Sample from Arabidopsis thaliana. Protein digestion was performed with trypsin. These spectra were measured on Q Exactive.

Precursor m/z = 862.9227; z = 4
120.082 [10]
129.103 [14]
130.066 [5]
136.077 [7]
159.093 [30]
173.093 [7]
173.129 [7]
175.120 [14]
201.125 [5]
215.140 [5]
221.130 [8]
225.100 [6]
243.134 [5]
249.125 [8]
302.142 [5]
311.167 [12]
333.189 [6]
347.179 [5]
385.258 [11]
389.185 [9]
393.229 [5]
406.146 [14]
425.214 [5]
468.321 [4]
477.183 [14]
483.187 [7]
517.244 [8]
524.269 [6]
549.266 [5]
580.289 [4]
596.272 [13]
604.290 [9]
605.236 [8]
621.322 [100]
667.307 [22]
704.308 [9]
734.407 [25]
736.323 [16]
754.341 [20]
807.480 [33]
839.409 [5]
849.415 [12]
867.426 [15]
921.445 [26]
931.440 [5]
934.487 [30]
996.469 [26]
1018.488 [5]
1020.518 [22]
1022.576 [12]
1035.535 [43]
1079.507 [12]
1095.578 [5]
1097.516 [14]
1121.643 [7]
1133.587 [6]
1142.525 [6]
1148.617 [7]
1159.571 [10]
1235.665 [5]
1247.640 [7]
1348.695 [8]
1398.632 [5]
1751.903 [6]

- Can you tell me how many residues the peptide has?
  Residue count: 30.

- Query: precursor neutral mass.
  Neutral mass = 4 × (m/z − 1.00728) = 3447.662 Da.

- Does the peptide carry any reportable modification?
  None to report.

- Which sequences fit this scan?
  - HSEELASLETWDNGKPYQQSLTAEIPMFAR (prob. 0.99)

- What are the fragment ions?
  Imm-F 120.08, Imm-Y 136.08, Imm-W 159.09, int(TA) 173.09, int(SL-CO) 173.13, y1 175.12, int(SL) 201.13, int(LT) 215.14, b2 225.10, int(EL) 243.13, y5 2+ 311.17, int(PYQ) 389.19, y3 393.23, b8-H2O 2+ 425.21, b4 483.19, int(PYQQ) 517.24, y4 524.27, b10 2+ 549.27, b5 596.27, y5-NH3 604.29, y5 621.32, b6 667.31, y6 734.41, b7 754.34, b8-H2O 849.42, b8 867.43, y8 934.49, b9 996.47, y9 1035.54, b10-H2O 1079.51, b10 1097.52, b20-NH3 2+ 1142.53, y10 1148.62, y11 1235.67, b12 1398.63, y15 1751.90

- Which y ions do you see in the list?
  y1, y3, y4, y5, y6, y8, y9, y10, y11 and y15.

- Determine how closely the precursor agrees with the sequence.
  Calculated m/z 862.9174 implies an error of +6.1 ppm.

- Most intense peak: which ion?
  The m/z 621.322 peak is y5, meaning the last 5 residues (PMFAR), charge 1+.

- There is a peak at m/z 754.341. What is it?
  The peak at m/z 754.341 comes from b7, that is, the first 7 residues (HSEELAS), charge 1+.